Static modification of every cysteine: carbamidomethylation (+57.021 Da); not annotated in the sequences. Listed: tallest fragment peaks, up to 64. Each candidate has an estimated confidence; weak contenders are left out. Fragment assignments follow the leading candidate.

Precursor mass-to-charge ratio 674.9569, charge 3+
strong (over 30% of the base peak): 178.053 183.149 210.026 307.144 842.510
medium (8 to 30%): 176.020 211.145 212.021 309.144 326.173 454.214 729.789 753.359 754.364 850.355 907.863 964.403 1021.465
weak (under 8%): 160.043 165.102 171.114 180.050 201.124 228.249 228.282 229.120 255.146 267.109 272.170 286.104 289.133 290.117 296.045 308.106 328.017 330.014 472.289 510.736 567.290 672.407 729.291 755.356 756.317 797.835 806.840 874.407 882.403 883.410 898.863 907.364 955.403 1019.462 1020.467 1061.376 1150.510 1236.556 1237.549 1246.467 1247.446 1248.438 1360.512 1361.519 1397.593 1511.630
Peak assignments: a2 = 183.149; b2 = 211.145; y2-H2O = 289.133; y2-NH3 = 290.117; y2 = 307.144; b3 = 326.173; y3 = 454.214; y4 = 567.290; y6 = 753.359; b15-NH3²⁺ = 850.355; y7 = 882.403; y8 = 1019.462
Best match: PLDSTNCSEHEGELFCK
Certainty: almost certain, 99%
Modified residues: only the fixed ones
Chemical formula: C83H127N23O32S2
Calculated mass: 2021.8459 Da
Bond coverage: 8 of 16
Precursor neutral mass: 2021.849 Da

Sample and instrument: The specimen is from Temnothorax nylanderi. Proteins were proteolysed with trypsin. MS/MS on Q Exactive HF, fragmentation by HCD.